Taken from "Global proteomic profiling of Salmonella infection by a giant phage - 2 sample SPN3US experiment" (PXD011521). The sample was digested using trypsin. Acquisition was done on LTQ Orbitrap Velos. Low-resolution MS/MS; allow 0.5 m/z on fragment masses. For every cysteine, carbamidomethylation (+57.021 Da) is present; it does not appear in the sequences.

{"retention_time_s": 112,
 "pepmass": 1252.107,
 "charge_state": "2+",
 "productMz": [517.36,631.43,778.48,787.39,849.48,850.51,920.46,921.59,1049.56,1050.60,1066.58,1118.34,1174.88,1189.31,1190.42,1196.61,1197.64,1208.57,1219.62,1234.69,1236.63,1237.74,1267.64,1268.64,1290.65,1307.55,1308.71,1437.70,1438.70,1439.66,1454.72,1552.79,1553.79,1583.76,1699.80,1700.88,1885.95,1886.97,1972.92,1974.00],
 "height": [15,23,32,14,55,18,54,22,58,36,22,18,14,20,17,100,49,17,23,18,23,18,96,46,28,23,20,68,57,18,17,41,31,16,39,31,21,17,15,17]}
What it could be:
1. GVLFNSGEFDGLAFEAAFNAIADK [0.99]
Calculated monoisotopic mass: 2502.2067 Da | Bonds covered: 13 of 23 | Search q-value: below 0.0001 | Precursor neutral mass: 2502.199 Da | Order not shown by the fragments: G1-N5, G7-E8, G11-L12, A20-K24
Explained peaks: [(517.36, "y5"), (631.43, "y6"), (778.48, "y7"), (787.39, "b8-NH3"), (849.48, "y8"), (850.51, "y8 M+1"), (920.46, "y9"), (921.59, "y9 M+1"), (1049.56, "y10"), (1050.60, "y10 M+1"), (1066.58, "b10"), (1196.61, "y11"), (1197.64, "y11 M+1"), (1208.57, "a12"), (1219.62, "b12-NH3"), (1236.63, "b12"), (1237.74, "b12 M+1"), (1267.64, "y12"), (1268.64, "y12 M+1"), (1290.65, "b13-NH3"), (1307.55, "b13"), (1308.71, "b13 M+1"), (1437.70, "y14"), (1438.70, "y14 M+1"), (1454.72, "b14"), (1552.79, "y15"), (1553.79, "y15 M+1"), (1583.76, "b15"), (1699.80, "y16"), (1700.88, "y16 M+1"), (1885.95, "y18"), (1886.97, "y18 M+1"), (1972.92, "y19"), (1974.00, "y19 M+1")]